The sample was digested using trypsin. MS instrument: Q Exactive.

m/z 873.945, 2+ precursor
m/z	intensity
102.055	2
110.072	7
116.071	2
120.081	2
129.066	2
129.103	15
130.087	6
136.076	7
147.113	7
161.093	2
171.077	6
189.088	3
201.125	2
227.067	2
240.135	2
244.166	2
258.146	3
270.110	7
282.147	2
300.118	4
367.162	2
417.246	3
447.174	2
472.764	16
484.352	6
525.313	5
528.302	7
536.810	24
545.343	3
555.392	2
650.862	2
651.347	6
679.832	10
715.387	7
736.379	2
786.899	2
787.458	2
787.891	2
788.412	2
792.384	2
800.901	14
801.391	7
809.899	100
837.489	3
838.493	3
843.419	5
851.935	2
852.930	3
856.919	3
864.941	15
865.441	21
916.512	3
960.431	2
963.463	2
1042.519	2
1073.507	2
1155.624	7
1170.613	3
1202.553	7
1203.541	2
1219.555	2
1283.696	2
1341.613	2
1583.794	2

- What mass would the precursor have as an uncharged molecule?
  The expression (m/z − 1.00728) × 2 evaluates to 1745.875 Da.

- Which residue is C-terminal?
  It is lysine (K).

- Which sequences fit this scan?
  #1 STEELDREIERLEK: secure, 99%

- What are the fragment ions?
  147.113 (y1); 545.343 (y4); 787.458 (y6); 916.512 (y7); 536.810 (y8++); 650.862 (y10++); 715.387 (y11++); 189.088 (b2); 447.174 (b4); 960.431 (b8); 1073.507 (b9); 1202.553 (b10); 679.832 (b11++); 736.379 (b12++); 800.901 (b13++); 129.103 (y1-H2O); 130.087 (y1-NH3); 258.146 (y2-H2O); 528.302 (y8-NH3++); 1170.613 (y9-NH3); 1283.696 (y10-NH3); 171.077 (b2-H2O); 300.118 (b3-H2O); 1341.613 (b11-NH3); 792.384 (b13-NH3++); 161.093 (a2); 864.941 (p-H2O++); 865.441 (p-NH3++); 102.055 (imm E)

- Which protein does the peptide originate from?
  Nuclear segregation protein (NCU05304, Q7S8Z6), residues 122 to 135.

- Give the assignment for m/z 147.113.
  m/z 147.113, ion y1, the last residue (K), charge 1+.

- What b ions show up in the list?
  b2, b4, b8, b9, b10, b11, b12 and b13.

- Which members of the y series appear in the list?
  y1, y4, y6, y7, y8, y10 and y11.